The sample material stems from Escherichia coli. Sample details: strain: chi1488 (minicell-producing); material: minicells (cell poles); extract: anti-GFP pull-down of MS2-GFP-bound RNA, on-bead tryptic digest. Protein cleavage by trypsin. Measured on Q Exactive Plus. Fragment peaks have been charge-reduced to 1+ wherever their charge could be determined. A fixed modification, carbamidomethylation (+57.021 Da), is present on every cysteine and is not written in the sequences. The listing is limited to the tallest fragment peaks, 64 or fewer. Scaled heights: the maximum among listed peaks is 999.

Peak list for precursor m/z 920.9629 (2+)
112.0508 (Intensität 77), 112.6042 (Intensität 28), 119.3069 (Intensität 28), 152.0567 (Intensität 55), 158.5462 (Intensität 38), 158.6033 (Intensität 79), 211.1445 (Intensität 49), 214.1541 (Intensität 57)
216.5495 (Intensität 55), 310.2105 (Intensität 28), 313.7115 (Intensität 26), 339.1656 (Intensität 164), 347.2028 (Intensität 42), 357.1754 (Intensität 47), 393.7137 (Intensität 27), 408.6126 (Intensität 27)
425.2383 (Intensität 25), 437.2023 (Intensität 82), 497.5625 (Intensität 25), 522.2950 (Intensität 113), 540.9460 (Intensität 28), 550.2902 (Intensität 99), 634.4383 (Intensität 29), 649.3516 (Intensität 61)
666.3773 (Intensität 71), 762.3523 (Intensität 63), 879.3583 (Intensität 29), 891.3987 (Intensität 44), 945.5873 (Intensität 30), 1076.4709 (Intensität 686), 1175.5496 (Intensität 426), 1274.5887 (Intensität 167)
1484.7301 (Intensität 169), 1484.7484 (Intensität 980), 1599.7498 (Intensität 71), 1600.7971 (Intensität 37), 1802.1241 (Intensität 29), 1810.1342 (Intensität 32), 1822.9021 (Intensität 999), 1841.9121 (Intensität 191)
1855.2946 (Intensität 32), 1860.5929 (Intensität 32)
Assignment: QLDPLVVGQEHYDTAR
Confidence in the match: 99%
PTMs: none
Calculated monoisotopic mass: 1839.9115 Da
Precursor error: -0.2 ppm
Bonds covered: 8 of 15
Taxon: Escherichia coli
Measured neutral mass: 1839.911 Da
Order taken from the database: Q1-L2, P4-L5, G8-Q9, H11-D13, T14-R16
Ions assigned:
| m/z | ion |
|---|---|
| 211.1445 | int. PL |
| 214.1541 | a2 |
| 310.2105 | int. PLV |
| 339.1656 | b3-H2O |
| 347.2028 | y3 |
| 357.1754 | b3 |
| 425.2383 | int. DPLV |
| 437.2023 | b4-NH3 |
| 550.2902 | b5-NH3 |
| 649.3516 | b6-NH3 |
| 666.3773 | b6 |
| 762.3523 | y6 |
| 891.3987 | y7 |
| 1076.4709 | y9 |
| 1175.5496 | y10 |
| 1274.5887 | y11 |
| 1484.7484 | y13 |
| 1599.7498 | y14 |